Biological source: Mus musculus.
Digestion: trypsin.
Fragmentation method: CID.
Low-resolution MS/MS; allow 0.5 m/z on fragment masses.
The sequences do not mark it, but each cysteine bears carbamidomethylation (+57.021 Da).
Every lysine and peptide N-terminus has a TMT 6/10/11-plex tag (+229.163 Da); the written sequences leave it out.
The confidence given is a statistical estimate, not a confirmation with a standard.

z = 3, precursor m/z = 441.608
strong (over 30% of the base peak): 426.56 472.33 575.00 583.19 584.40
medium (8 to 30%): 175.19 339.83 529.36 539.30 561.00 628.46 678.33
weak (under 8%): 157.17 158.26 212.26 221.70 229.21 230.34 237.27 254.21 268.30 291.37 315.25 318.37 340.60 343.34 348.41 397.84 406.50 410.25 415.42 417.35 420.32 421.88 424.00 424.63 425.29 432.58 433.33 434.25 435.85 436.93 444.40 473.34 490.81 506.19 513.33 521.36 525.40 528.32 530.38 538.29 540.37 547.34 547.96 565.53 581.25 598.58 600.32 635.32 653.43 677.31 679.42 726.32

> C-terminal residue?
Arginine, symbol R.

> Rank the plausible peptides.
LEGVPRPVAR (almost certain, 99%)

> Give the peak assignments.
y1: 175.19
b1: 343.34
y6²⁺: 348.41
y4-NH3: 425.29
y8²⁺: 426.56
a2: 444.40
b2: 472.33
b2+i: 473.34
y9²⁺: 490.81
b3: 529.36
b8²⁺: 539.30
b9²⁺: 575.00
b4: 628.46